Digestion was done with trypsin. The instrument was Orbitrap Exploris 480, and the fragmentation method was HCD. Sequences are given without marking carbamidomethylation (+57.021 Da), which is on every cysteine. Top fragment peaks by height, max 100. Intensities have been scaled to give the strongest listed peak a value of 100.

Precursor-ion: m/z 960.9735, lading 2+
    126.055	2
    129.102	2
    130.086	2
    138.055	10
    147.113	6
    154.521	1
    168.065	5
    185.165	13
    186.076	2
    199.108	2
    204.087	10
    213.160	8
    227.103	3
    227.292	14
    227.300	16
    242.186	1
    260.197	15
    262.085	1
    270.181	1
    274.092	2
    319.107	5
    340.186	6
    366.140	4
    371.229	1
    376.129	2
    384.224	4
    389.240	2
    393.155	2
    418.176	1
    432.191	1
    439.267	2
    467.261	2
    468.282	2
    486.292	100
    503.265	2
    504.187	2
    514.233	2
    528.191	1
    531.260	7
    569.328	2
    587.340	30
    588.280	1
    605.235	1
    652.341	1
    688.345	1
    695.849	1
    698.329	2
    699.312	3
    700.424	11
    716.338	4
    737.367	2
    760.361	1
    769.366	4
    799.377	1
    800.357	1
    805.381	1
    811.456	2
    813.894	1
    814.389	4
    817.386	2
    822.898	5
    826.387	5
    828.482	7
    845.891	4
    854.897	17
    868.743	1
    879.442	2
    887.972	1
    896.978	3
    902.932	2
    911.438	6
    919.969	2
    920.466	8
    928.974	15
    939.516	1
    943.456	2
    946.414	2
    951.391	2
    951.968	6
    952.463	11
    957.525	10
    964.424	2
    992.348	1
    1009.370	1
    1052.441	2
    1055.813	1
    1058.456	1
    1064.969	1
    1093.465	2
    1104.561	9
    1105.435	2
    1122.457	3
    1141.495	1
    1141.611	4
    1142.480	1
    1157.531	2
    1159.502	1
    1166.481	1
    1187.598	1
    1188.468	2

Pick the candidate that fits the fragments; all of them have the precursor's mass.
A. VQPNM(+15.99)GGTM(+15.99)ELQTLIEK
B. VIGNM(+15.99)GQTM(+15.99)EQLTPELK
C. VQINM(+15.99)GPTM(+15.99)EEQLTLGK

B, sequence VIGNM(+15.99)GQTM(+15.99)EQLTPELK. Matched b and y ions by option: 3 for A, 23 for B and 2 for C.

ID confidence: 99%
Ion assignments: 486.292 -> y4, 587.340 -> y5, 854.897 -> y15^2, 928.974 -> precursor-CH4SO^2, 260.197 -> y2, 185.165 -> a2, 952.463 -> precursor-NH3^2, 700.424 -> y6, 957.525 -> y8, 1104.561 -> y9, 213.160 -> b2, 531.260 -> b5, 828.482 -> y7, 951.968 -> precursor-H2O^2, 911.438 -> y16^2, 340.186 -> internal-PEL, 147.113 -> y1, 822.898 -> y15-CH4SO^2, 319.107 -> internal-GNM(+15.99), 826.387 -> y14^2, 1141.611 -> y10-CH4SO, 769.366 -> y13^2, 384.224 -> b4, 716.338 -> b7, 845.891 -> y15-H2O^2, 227.103 -> internal-PE, 699.312 -> b7-NH3, 467.261 -> b5-CH4SO, 964.424 -> b9, 902.932 -> y16-NH3^2, 468.282 -> y4-H2O, 1093.465 -> b10, 1157.531 -> b11-CH4SO, 569.328 -> y5-H2O, 376.129 -> internal-GNM(+15.99)G, 737.367 -> y13-CH4SO^2, 817.386 -> b8, 811.456 -> y7-NH3, 389.240 -> y3, 199.108 -> internal-TP, 503.265 -> a5, 946.414 -> b9-H2O, 514.233 -> b5-NH3, 698.329 -> b7-H2O, 129.102 -> y1-H2O, 130.086 -> y1-NH3, 879.442 -> y16-CH4SO^2, 799.377 -> b8-H2O, 760.361 -> y13-H2O^2, 262.085 -> internal-NM(+15.99), 688.345 -> a7, 242.186 -> a3, 432.191 -> internal-IGNM(+15.99), 371.229 -> y3-H2O, 939.516 -> y8-H2O, 270.181 -> b3, 588.280 -> b6, 1187.598 -> y10-H2O, 800.357 -> b8-NH3, 652.341 -> b7-CH4SO, 695.849 -> y12^2